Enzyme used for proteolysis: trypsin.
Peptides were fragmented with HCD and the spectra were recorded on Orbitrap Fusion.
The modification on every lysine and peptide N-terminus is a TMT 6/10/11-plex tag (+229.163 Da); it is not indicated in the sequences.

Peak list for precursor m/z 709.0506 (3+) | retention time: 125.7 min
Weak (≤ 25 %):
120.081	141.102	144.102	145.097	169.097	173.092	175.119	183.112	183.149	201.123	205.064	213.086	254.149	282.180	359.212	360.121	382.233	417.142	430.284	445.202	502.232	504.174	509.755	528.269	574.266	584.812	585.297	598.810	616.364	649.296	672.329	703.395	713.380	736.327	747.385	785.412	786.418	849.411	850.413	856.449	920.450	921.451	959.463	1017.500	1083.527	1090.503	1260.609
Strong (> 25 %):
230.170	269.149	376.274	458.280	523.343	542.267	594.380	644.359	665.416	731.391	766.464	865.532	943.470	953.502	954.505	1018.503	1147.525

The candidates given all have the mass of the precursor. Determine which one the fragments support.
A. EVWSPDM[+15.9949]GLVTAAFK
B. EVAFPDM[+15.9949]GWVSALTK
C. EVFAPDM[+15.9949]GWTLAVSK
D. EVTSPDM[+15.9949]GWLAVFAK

A

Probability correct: 99%
Marked peaks: 120.081 (immonium F), 145.097 (internal TA-CO), 173.092 (internal TA), 183.112 (internal VT-H2O), 201.123 (internal VT), 205.064 (internal M[+15.9949]G), 213.086 (internal PD), 230.170 (tag ion), 359.212 (b(1)), 360.121 (internal PDM[+15.9949]), 376.274 (y(1)), 417.142 (internal PDM[+15.9949]G), 430.284 (a(2)), 458.280 (b(2)), 523.343 (y(2)), 594.380 (y(3)), 616.364 (a(3)), 644.359 (b(3)), 665.416 (y(4)), 703.395 (a(4)), 713.380 (b(4)-H2O), 731.391 (b(4)), 766.464 (y(5)), 865.532 (y(6)), 943.470 (b(6)), 1083.527 (b(8)-CH4SO), 1090.503 (b(7)), 1147.525 (b(8)), 1260.609 (b(9))